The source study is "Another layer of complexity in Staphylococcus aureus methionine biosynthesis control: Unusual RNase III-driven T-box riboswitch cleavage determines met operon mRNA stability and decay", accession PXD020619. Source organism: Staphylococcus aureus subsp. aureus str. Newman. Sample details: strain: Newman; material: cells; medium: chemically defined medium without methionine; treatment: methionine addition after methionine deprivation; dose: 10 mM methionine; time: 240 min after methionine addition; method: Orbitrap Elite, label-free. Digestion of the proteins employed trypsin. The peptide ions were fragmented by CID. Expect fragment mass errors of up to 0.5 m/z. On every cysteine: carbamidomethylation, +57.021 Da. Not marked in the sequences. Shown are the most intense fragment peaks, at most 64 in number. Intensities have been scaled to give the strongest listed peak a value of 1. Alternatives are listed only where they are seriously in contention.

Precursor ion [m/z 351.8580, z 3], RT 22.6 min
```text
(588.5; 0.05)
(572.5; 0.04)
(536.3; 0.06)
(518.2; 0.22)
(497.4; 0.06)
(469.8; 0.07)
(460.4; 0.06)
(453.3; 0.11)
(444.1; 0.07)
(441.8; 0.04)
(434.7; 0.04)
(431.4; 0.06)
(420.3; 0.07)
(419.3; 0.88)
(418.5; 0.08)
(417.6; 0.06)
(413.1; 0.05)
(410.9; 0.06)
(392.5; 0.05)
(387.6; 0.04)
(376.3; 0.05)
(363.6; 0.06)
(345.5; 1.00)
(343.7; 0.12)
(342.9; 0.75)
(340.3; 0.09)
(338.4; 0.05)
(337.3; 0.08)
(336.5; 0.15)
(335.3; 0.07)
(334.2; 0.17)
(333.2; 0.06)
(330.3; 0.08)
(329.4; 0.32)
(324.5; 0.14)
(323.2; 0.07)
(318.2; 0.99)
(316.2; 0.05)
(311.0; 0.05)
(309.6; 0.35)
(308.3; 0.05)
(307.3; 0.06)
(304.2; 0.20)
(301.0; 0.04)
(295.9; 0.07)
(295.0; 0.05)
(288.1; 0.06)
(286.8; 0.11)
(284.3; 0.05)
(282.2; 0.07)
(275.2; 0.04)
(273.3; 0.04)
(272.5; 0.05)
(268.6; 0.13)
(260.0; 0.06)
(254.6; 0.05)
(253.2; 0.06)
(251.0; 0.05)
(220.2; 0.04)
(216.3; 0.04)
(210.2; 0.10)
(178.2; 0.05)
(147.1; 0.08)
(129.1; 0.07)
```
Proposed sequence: GHNQVVPFR - 0.80; or anything else - 0.20
Observed mass: 1052.552 Da
Annotated peaks: 318.2 b6^2 | 419.3 y3 | 309.6 y5^2 | 518.2 y4 or b5-18 | 304.2 y2-18 | 268.6 b5^2 | 210.2 y3^2 or b4-18^2 | 420.3 y3 isotope | 536.3 b5